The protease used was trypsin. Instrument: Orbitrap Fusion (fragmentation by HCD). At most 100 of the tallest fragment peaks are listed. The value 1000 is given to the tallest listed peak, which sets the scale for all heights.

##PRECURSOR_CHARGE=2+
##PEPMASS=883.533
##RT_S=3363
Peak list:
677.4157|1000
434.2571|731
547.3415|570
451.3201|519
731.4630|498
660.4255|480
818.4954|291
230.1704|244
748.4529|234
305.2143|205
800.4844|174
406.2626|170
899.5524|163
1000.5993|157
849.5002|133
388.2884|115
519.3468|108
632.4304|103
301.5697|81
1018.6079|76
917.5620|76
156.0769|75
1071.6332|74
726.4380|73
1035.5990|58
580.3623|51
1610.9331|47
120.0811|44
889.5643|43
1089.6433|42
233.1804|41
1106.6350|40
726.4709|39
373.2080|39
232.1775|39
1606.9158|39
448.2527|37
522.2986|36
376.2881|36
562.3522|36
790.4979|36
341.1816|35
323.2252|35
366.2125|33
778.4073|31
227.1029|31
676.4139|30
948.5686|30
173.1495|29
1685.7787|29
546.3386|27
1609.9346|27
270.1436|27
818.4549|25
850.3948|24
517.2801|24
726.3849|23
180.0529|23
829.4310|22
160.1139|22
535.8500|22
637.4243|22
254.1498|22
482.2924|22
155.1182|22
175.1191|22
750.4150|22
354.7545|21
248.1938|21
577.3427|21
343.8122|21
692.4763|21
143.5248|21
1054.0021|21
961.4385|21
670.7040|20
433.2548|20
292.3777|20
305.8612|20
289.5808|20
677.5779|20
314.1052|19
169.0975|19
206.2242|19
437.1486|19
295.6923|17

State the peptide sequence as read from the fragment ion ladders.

Given a precursor m/z of 883.533 and a charge of 2+, the neutral mass equals 1765.051 Da.

Stepping through the y ions from the C-terminus, beginning from water plus a proton (19.018):
y1 451.3201: +432.3023 = K(+304.21)
y2 580.3623: +129.0422 = E
y3 677.4157: +97.0534 = P
y4 748.4529: +71.0372 = A
y5 849.5002: +101.0473 = T
y6 948.5686: +99.0684 = V
y7 1035.5990: +87.0304 = S
y8 1106.6350: +71.0360 = A
Beyond the last y ion, up to the whole peptide (MH+): 659.42 = a gap of unknown composition

b series, N-terminal end first, starting from the mass of a proton (1.007):
b1 434.2571: +433.2498 = E with the terminal +304.21
b2 547.3415: +113.0844 = L/I
b3 660.4255: +113.0840 = L/I
b4 731.4630: +71.0375 = A
b5 818.4954: +87.0324 = S
b6 917.5620: +99.0666 = V
b7 1018.6079: +101.0459 = T
b8 1089.6433: +71.0354 = A
From the final b ion to the whole peptide (MH+ minus water): 658.40 = a gap of unknown composition

The spectrum matches [+304.2071]-ELLASVTAPEK[+304.2071], whose calculated mass is 1765.048 Da. The ladders do not distinguish L from I.

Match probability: 99%
Explained peaks: y1 +K[+304.2071] = 451.3201, y2 +E = 580.3623, y3 +P = 677.4157, y4 +A = 748.4529, y5 +T = 849.5002, y6 +V = 948.5686, y7 +S = 1035.5990, y8 +A = 1106.6350, b1 +[+304.2071]-E = 434.2571, b2 +L = 547.3415, b3 +L = 660.4255, b4 +A = 731.4630, b5 +S = 818.4954, b6 +V = 917.5620, b7 +T = 1018.6079, b8 +A = 1089.6433, y2-H2O = 562.3522, b5-H2O = 800.4844, b6-H2O = 899.5524, b7-H2O = 1000.5993, b8-H2O = 1071.6332, a1 = 406.2626, a2 = 519.3468, a3 = 632.4304, a5 = 790.4979, a6 = 889.5643, int AP = 169.0975, int PE = 227.1029, int TAP = 270.1436, cleaved tag = 305.2143